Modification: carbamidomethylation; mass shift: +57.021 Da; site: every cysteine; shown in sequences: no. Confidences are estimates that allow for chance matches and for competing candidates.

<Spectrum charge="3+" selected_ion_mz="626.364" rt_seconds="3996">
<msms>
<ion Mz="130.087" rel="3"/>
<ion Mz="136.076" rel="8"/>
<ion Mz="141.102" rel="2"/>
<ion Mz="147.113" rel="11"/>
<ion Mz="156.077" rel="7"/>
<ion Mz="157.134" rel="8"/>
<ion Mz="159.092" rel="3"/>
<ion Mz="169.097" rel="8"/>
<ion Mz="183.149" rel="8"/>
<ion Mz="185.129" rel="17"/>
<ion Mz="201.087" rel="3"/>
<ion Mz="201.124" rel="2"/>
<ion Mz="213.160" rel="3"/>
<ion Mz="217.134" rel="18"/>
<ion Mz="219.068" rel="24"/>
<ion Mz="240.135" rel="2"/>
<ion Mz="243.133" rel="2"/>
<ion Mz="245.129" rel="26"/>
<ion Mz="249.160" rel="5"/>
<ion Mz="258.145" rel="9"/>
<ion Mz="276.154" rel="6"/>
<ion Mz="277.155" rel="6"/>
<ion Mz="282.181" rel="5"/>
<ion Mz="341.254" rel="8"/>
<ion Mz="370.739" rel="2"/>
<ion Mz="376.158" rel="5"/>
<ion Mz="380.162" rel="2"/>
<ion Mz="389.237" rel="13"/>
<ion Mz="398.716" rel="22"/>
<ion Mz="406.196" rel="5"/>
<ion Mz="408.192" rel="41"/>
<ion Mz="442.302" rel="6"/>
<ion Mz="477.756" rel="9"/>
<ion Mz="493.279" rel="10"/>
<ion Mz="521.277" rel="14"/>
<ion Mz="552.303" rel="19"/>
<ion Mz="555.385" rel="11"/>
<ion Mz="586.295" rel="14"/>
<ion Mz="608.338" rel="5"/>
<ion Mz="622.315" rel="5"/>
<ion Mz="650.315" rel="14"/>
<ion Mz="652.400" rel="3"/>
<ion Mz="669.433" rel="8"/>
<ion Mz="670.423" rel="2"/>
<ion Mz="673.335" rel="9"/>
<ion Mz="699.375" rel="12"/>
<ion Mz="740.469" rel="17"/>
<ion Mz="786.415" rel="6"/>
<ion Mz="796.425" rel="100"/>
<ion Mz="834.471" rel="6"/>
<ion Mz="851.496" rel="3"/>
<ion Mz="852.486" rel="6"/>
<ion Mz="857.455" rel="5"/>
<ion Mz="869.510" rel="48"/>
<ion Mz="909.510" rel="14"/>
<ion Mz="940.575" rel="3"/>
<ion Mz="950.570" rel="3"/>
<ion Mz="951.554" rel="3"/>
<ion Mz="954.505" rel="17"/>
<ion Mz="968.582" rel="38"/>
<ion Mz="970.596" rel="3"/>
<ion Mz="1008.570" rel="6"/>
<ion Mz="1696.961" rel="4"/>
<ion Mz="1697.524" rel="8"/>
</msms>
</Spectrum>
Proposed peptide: KLVTLNAEVIPFYLEK (confidence 99%)
PTMs: none | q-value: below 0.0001 | Protein's organism: Drosophila melanogaster | Residues whose order the peaks leave open: K1-V3
Peak labels: 130.087: y1-NH3; 136.076: immonium Y; 147.113: y1; 201.087: AE internal; 201.124: VT internal; 213.160: LV internal; 217.134: PF-CO internal; 243.133: LE internal; 245.129: PF internal; 249.160: YL-CO internal; 258.145: y2-H2O; 276.154: y2; 277.155: YL internal; 341.254: b3; 370.739: b7++; 389.237: y3; 398.716: y6++; 406.196: YLE internal; 408.192: PFY internal; 442.302: b4; 521.277: IPFY internal; 552.303: y4; 555.385: b5; 650.315: PFYLE internal; 652.400: b6-NH3; 669.433: b6; 699.375: y5; 740.469: b7; 796.425: y6; 851.496: b8-H2O; 852.486: b8-NH3; 869.510: b8; 909.510: y7; 950.570: b9-H2O; 951.554: b9-NH3; 968.582: b9; 1008.570: y8
Probable second peptide in the scan: LALPALSPLGYH/2 at m/z 626.36, with 156.077: y1; 185.129: b2; 586.295: y5; 673.335: y6; 786.415: y7; 857.455: y8; 954.505: y9

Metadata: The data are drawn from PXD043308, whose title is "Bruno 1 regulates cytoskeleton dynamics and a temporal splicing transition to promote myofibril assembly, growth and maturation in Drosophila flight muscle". The sample was taken from Drosophila melanogaster. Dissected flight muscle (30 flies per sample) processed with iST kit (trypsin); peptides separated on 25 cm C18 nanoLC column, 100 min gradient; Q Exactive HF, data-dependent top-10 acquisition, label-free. Recorded for this sample: material: flight muscle. Peptides were produced with trypsin as the protease. MS/MS on Q Exactive HF, fragmentation by HCD.